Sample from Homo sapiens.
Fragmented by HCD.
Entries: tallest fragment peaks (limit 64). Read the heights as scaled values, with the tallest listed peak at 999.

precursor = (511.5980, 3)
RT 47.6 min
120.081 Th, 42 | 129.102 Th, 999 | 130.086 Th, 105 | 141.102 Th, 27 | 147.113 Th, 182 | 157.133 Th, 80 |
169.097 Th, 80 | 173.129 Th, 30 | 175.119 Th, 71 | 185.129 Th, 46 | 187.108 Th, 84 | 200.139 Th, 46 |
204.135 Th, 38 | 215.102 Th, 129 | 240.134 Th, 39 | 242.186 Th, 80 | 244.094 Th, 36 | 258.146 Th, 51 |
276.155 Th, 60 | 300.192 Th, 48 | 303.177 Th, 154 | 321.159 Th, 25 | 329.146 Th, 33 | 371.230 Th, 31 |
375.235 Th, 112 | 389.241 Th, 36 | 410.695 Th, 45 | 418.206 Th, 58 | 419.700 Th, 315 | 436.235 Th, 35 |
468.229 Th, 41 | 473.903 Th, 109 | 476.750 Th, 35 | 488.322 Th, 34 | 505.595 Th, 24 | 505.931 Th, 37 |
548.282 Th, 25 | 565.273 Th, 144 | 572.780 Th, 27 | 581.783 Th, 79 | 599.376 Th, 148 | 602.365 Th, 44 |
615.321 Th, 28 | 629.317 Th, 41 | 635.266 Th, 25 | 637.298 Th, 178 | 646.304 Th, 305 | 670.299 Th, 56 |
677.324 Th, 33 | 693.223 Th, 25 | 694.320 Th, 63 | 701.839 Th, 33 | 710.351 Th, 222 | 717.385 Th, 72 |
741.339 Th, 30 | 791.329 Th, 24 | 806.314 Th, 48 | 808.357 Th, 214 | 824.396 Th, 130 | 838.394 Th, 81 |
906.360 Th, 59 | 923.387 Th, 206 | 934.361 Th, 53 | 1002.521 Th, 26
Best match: LKESQ(+0.98)TQDNITVR
Match confidence: 0.50
Other possibilities: LKESQTQ(+0.98)DNITVR [0.35]
Protein: Regulator of nonsense transcripts 1 (UPF1, Q92900); Organism: Homo sapiens
Peaks accounted for (top candidate): 175.119 y1, 242.186 b2, 371.230 b3, 375.235 y3, 488.322 y4, 505.595 p-18(3+), 505.931 p-17(3+), 572.780 y10-18(2+), 581.783 y10(2+), 602.365 y5, 637.298 y11-18(2+), 646.304 y11(2+), 701.839 y12-17(2+), 710.351 y12(2+), 717.385 y6